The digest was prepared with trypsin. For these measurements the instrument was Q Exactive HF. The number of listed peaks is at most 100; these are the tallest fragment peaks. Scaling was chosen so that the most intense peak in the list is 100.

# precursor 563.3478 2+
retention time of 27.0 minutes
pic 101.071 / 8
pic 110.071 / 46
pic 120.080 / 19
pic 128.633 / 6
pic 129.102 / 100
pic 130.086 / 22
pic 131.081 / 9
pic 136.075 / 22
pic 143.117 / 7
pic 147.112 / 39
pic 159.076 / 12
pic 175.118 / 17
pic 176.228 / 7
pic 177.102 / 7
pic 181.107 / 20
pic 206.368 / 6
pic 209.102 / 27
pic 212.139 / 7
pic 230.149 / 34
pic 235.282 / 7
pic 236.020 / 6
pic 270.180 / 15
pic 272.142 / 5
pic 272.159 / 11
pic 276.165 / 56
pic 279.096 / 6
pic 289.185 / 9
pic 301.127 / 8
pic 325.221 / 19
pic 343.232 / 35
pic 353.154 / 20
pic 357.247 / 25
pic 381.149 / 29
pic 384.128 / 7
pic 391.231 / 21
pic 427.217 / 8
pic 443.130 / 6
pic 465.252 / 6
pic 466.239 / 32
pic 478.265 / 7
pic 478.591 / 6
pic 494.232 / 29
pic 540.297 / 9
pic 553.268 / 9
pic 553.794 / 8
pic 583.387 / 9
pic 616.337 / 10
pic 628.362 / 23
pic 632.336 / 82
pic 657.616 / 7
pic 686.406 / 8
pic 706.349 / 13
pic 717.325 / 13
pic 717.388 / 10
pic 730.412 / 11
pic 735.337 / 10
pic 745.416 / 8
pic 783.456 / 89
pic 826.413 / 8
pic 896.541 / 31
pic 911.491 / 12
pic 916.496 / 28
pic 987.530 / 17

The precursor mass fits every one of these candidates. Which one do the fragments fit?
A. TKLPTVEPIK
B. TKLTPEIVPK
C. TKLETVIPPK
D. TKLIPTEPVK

A: TKLPTVEPIK. Matching b and y ions: 7 for A, 5 for B, 5 for C and 5 for D.

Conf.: 99%
Assigned peaks:
  147.112 y1+
  357.247 y3+
  686.406 y6+
  783.456 y7+
  896.541 y8+
  230.149 b2+
  343.232 b3+
  129.102 y1-H2O+
  130.086 y1-NH3+
  212.139 b2-H2O+
  325.221 b3-H2O+
  427.217 internal PTVE